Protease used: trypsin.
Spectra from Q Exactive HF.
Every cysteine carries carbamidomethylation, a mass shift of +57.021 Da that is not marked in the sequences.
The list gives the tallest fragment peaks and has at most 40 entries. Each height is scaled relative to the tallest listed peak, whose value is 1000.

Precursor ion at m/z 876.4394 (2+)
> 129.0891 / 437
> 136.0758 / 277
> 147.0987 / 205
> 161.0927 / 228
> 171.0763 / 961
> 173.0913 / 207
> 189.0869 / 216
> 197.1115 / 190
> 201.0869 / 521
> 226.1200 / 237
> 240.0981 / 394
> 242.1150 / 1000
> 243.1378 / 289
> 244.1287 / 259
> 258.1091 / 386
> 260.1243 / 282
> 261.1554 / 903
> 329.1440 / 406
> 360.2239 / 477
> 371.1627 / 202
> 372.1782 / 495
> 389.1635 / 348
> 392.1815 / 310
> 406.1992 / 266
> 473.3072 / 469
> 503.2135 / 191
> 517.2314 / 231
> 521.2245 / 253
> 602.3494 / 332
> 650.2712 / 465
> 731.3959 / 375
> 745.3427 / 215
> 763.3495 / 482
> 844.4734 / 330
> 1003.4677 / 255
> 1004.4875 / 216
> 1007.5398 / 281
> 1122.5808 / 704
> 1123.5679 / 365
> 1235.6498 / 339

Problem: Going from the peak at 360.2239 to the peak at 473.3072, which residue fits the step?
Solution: Gap 113.0833: leucine or isoleucine (L/I), residue mass 113.0841.

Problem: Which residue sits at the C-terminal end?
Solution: Lysine, symbol K.

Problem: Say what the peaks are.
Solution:
261.1554,y2
360.2239,y3
473.3072,y4
602.3494,y5
731.3959,y6
844.4734,y7
1007.5398,y8
1235.6498,y10
189.0869,b2
260.1243,b3
389.1635,b4
745.3427,b7
244.1287,y2-17
171.0763,b2-18
242.1150,b3-18
1003.4677,b9-18
161.0927,a2
173.0913,internal AE-28
201.0869,internal AE
240.0981,internal EQ-18
258.1091,internal EQ
329.1440,internal AEQ
372.1782,internal LEE
392.1815,internal IDY
406.1992,internal YLE
521.2245,internal DYLE
136.0758,Y immonium

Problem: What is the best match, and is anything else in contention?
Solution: TSAEQIDYLEELVNK, 99%

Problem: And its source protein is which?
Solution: Enolase (eno, Q04KG2, Streptococcus pneumoniae), residues 270 to 284.

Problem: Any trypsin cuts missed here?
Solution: No site was missed.

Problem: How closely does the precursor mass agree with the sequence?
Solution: The computed m/z is 876.4385; the error is therefore +1.0 ppm.